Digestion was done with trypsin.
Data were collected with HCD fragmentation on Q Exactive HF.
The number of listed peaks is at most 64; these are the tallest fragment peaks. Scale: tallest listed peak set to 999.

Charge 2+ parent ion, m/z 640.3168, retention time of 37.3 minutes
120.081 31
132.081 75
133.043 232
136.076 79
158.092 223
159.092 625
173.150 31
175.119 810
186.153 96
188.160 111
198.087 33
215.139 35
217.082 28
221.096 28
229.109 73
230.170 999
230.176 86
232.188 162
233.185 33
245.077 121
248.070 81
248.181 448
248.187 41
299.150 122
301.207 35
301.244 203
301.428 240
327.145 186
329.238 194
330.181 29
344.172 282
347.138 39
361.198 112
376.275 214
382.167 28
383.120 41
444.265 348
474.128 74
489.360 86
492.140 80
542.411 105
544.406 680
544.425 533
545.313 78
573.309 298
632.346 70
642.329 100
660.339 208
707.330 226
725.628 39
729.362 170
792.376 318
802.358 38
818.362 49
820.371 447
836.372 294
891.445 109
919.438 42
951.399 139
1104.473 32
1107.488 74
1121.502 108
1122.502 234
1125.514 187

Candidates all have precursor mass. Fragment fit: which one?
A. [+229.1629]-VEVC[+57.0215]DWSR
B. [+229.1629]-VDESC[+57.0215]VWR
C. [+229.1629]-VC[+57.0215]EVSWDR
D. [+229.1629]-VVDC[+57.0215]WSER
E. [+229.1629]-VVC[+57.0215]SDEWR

Candidate B. Match counts for b and y ions: 3 for A, 11 for B, 3 for C, 3 for D and 5 for E.

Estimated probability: 90%
Peak assignments: immonium C(cam) 133.043, y(1)-NH3 158.092, immonium W 159.092, y(1) 175.119, internal-ES 217.082, intact tag 230.170, internal-DE 245.077, internal-SC[+57.0215] 248.070, a(1) 301.244, b(1) 329.238, y(2)-NH3 344.172, internal-SC[+57.0215]V 347.138, y(2) 361.198, b(2) 444.265, internal-DESC[+57.0215] 492.140, a(3) 545.313, b(3) 573.309, a(4) 632.346, b(4)-H2O 642.329, b(4) 660.339, y(5) 707.330, a(5) 792.376, b(5)-H2O 802.358, y(6)-H2O 818.362, b(5) 820.371, y(6) 836.372, a(6) 891.445, b(6) 919.438, y(7) 951.399